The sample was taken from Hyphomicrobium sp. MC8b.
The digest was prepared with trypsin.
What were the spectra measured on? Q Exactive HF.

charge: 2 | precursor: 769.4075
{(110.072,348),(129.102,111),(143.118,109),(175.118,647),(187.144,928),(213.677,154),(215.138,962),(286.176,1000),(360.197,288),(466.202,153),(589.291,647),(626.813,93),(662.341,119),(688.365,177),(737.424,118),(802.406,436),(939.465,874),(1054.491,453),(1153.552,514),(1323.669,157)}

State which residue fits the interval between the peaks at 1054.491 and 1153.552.
Gap of 99.061 observed, consistent with residue mass 99.068 for valine (V).

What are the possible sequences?
TLAVVDHNVPTTDR, probable, 90%

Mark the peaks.
110.07 is imm. H, 175.12 is y1, 187.14 is a2, 215.14 is b2, 286.18 is b3, 466.20 is int(VDHN), 589.29 is y5, 626.81 is y11 2+, 662.34 is y12 2+, 688.37 is y6, 802.41 is y7, 939.47 is y8, 1054.49 is y9, 1153.55 is y10, 1323.67 is y12

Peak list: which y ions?
y1, y5, y6, y7, y8, y9, y10, y11 and y12.

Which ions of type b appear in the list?
b2 and b3.